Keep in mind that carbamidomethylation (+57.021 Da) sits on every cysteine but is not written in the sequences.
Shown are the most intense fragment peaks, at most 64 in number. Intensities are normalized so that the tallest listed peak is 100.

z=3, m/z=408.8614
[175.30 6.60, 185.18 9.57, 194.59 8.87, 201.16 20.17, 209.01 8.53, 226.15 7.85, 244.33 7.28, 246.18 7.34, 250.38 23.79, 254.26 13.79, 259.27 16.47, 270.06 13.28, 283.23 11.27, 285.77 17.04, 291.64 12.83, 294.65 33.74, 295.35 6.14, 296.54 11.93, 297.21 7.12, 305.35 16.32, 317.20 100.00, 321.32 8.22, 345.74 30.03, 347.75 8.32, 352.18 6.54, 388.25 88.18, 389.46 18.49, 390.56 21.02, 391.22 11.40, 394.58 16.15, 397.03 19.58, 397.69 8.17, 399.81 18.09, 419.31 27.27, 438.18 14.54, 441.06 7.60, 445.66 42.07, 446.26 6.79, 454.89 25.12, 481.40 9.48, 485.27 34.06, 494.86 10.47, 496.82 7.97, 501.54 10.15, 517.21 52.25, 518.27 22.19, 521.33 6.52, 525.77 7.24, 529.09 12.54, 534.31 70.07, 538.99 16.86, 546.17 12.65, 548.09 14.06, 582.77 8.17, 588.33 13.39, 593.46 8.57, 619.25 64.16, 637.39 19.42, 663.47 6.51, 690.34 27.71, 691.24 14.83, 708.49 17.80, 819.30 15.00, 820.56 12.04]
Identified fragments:
| m/z | ion |
|---|---|
| 175.30 | y1+ |
| 246.18 | y2+ |
| 317.20 | y3+ |
| 388.25 | y4+ |
| 517.21 | y5+ |
| 259.27 | y5++ |
| 588.33 | y6+ |
| 294.65 | y6++ |
| 637.39 | b5+ |
| 708.49 | b6+ |
| 419.31 | b7++ |
| 454.89 | b8++ |
| 525.77 | b10++ |
| 345.74 | b6-H2O++ |
| 445.66 | b8-H2O++ |
| 441.06 | b9-H3PO4++ |
| 481.40 | b9-H2O++ |
| 518.27 | y5+ isotope |
Hits: {"ERS(ph)LAAEAAAR": "near certain, 99%"}
PTMs: phosphorylation on S3
Elemental formula: C46H82N17O20P
Intensity explained: 43%
Backbone bonds with an ion: 6 of 10
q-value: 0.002
Precursor neutral mass: 1223.562 Da
Residues whose order the peaks leave open: E1-A5

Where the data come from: The sample: organism: Chlamydomonas reinhardtii; material: cells; medium: photoautotrophic, nitrogen-deficient, air with 5% CO2. Proteins were subjected to digestion with trypsin. Instrument of acquisition: LTQ Orbitrap. Fragments were measured at unit resolution, so match them within 0.5 m/z.